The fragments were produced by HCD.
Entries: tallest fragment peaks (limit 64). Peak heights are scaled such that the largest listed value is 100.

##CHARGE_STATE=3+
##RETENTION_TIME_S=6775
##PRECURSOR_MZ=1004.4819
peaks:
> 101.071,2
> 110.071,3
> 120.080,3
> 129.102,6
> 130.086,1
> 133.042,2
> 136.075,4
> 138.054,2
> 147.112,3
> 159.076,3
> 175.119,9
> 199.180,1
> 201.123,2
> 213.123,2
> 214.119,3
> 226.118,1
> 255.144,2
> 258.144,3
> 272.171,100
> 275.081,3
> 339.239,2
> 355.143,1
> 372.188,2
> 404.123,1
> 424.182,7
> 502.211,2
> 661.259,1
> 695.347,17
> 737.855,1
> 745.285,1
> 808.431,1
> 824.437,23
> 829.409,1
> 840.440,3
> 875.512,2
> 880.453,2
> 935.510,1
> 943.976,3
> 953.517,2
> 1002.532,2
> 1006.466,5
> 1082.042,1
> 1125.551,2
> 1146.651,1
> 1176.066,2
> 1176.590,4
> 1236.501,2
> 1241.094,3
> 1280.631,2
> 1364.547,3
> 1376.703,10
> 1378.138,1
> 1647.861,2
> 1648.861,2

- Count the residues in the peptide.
  Residue count: 26.

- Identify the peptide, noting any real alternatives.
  {"TGVNC(cam)ETSC(cam)VQQPPC(cam)FPLKIPPNDPR": "firm, 99%"}

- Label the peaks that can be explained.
  m/z 272.171: y2
m/z 824.437: y14^2+
m/z 695.347: y6
m/z 175.119: y1
m/z 424.182: PPND internal
m/z 275.081: NC(cam) internal
m/z 1364.547: b12
m/z 120.080: immonium F
m/z 159.076: b2
m/z 214.119: VN internal
m/z 258.144: b3
m/z 943.976: y16-17^2+
m/z 372.188: b4
m/z 1176.066: y20^2+
m/z 502.211: PPC(cam)F internal
m/z 101.071: immonium Q
m/z 1236.501: b11
m/z 1648.861: y14 isotope
m/z 133.042: immonium C(cam)
m/z 1125.551: y19^2+
m/z 339.239: PLK internal
m/z 1647.861: y14
m/z 255.144: y2-17
m/z 226.118: QP internal
m/z 1146.651: y10
m/z 404.123: NC(cam)E internal
m/z 661.259: b6
m/z 808.431: y7
m/z 355.143: PPC(cam) internal
m/z 1082.042: y18^2+
m/z 745.285: b7-17

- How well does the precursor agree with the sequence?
  From the calculated m/z, 1004.4773, an error of +4.6 ppm follows.

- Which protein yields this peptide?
  Myeloperoxidase (MPO, P05164), residues 277 to 302.

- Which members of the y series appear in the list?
  y1, y2, y6, y7, y10, y14, y18, y19 and y20.